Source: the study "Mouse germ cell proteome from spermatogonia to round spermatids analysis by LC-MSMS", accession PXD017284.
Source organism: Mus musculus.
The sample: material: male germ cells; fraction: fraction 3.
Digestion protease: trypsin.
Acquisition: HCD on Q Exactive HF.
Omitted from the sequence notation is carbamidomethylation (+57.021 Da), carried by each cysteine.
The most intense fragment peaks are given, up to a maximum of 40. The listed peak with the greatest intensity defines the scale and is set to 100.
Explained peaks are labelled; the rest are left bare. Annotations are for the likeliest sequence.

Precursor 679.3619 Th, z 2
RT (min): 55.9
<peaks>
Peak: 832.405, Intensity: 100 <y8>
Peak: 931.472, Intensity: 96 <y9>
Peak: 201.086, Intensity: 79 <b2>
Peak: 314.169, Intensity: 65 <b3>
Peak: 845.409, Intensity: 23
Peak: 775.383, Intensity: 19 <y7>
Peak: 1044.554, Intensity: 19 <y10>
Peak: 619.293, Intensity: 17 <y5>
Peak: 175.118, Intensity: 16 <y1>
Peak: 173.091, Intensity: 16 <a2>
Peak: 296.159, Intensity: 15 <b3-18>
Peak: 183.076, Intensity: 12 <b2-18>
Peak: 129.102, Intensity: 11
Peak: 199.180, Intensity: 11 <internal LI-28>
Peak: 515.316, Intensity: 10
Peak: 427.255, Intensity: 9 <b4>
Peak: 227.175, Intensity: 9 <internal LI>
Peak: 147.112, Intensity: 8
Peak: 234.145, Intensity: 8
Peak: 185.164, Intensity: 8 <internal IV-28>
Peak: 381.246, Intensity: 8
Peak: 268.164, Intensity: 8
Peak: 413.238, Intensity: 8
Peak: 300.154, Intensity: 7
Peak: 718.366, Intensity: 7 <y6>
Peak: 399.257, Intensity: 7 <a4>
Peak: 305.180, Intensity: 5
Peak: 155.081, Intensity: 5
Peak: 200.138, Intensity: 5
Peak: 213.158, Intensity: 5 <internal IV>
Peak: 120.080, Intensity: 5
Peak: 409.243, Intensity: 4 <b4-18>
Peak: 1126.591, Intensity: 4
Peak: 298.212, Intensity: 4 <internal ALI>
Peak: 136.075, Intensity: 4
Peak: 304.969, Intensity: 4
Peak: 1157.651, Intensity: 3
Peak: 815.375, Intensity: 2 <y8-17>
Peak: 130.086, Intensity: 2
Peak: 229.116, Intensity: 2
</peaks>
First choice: EALIVGGVGCNLR
ID confidence: 99%
Modified residues: only the fixed ones
Calculated mass: 1356.7184 Da
Matched intensity: 80%
Order not shown by the fragments: E1-A2, G9-L12